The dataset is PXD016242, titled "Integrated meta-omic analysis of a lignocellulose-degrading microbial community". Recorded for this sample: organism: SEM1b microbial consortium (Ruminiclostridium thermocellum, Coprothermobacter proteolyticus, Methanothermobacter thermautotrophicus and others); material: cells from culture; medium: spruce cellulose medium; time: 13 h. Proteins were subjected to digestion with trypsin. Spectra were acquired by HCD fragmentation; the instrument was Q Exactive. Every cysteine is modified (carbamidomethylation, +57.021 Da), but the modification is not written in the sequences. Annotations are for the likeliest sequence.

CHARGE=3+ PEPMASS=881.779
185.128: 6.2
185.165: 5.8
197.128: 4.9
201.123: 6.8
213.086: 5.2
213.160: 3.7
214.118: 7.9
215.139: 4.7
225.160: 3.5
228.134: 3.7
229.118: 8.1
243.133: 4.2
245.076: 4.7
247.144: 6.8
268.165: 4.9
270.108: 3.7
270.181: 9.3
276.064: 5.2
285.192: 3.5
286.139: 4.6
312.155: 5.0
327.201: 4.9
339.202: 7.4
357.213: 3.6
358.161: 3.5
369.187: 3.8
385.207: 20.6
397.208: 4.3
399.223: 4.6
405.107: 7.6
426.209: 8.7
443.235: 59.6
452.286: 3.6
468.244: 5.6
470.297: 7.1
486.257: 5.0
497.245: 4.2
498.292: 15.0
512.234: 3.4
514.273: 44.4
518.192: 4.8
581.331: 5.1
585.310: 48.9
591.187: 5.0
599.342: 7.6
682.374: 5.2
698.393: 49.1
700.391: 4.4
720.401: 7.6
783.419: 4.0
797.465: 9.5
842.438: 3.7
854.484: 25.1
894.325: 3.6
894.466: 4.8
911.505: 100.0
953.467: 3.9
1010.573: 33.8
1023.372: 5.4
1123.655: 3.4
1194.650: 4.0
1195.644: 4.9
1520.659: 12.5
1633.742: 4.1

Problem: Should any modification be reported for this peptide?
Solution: No modification to report.

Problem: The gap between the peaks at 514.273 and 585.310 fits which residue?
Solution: The match is alanine (A): gap 71.037, residue mass 71.037.

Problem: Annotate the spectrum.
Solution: {"443.24": "y(4)", "514.27": "y(5)", "585.31": "y(6)", "698.39": "y(7)", "797.47": "y(8)", "854.48": "y(9)", "911.51": "y(10)", "1010.57": "y(11)", "1123.66": "y(12)", "270.18": "b(3)", "385.21": "b(4)", "498.29": "b(5)", "599.34": "b(6)", "700.39": "b(7)", "1520.66": "b(13)", "1633.74": "b(14)", "369.19": "y(3)-17", "426.21": "y(4)-17", "497.25": "y(5)-17", "581.33": "b(6)-18", "682.37": "b(7)-18", "783.42": "b(8)-18", "357.21": "a(4)", "470.30": "a(5)", "185.13": "internal-LA", "185.17": "internal-VL-28", "197.13": "internal-LT-18", "201.12": "internal-LD-28", "213.16": "internal-VL", "214.12": "internal-VGG", "215.14": "internal-LT", "229.12": "internal-LD", "243.13": "internal-EL", "245.08": "internal-DE", "276.06": "internal-CD", "327.20": "internal-LVGG", "358.16": "internal-DEL", "399.22": "internal-ELVG", "405.11": "internal-CDE", "518.19": "internal-CDEL", "591.19": "internal-EWCD"}

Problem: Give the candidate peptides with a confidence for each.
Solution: GVLDLTTTEWCDELVGGVLAAGPNR
How sure: high, 99%

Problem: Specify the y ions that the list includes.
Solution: y4, y5, y6, y7, y8, y9, y10, y11 and y12.